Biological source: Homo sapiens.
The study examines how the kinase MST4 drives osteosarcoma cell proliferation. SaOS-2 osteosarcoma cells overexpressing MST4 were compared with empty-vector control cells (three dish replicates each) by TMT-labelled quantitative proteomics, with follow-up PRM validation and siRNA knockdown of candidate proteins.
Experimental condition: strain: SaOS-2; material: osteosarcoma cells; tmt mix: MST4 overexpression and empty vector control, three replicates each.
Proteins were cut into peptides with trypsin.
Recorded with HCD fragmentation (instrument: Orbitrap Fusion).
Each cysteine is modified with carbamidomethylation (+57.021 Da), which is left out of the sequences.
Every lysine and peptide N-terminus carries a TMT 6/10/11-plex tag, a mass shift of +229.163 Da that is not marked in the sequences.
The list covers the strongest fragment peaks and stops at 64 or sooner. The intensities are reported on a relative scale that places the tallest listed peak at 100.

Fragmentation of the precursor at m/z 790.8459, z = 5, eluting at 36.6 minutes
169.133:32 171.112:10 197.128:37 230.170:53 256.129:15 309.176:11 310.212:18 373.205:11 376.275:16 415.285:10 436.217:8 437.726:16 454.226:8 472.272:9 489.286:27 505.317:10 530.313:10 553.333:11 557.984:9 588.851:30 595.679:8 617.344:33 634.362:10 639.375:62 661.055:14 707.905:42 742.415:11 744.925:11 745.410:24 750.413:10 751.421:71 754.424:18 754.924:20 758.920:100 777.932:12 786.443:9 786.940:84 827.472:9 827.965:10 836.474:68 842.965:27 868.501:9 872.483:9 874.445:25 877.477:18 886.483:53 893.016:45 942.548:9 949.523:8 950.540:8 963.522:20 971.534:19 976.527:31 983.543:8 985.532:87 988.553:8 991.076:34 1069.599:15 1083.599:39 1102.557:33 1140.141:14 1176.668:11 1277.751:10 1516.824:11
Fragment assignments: internal PV-CO = 169.133; internal VA = 171.112; internal PV = 197.128; whole tag = 230.170; internal PAS = 256.129; internal PVI = 310.212; y(1) = 376.275; internal GK = 415.285; internal PASPT = 454.226; y(8)³⁺ = 472.272; b(3) = 489.286; y(2) = 505.317; internal DGK = 530.313; y(5)²⁺ = 553.333; y(11)³⁺ = 557.984; y(6)²⁺ = 588.851; y(12)³⁺ = 595.679; b(4) = 617.344; y(3) = 634.362; y(7)²⁺ = 639.375; y(14)³⁺ = 661.055; y(8)²⁺ = 707.905; y(9)-H2O²⁺ = 742.415; b(5) = 745.410; b(10)-NH3²⁺ = 750.413; y(9)²⁺ = 751.421; b(10)²⁺ = 758.920; y(10)-H2O²⁺ = 777.932; y(10)²⁺ = 786.940; y(11)-H2O²⁺ = 827.472; y(11)-NH3²⁺ = 827.965; y(11)²⁺ = 836.474; b(12)²⁺ = 842.965; b(6) = 874.445; b(13)-H2O²⁺ = 877.477; b(13)²⁺ = 886.483; y(12)²⁺ = 893.016; y(13)²⁺ = 942.548; b(15)-H2O²⁺ = 976.527; b(15)²⁺ = 985.532; y(22)³⁺ = 988.553; y(14)²⁺ = 991.076; b(17)²⁺ = 1083.599; b(8) = 1102.557; b(18)²⁺ = 1140.141; y(7) = 1277.751; b(10) = 1516.824
Top candidate: STAQQELDGKPASPTPVIVASHTANKEEK, very high, 99%
PTMs: only the fixed ones | Elemental formula: C161[13C]16H293N41[15N]4O55 | Calculated monoisotopic mass: 3949.1932 Da | Share of listed intensity explained: 86% | Bond coverage: 22 of 28 | From protein: Coatomer subunit beta' (COPB2, P35606) | Protein positions: 847-875 | Protein's organism: Homo sapiens | Observed mass: 3949.193 Da | Order not shown by the fragments: S1-A3, G9-K10, P11-A12, P14-T15, N25-K26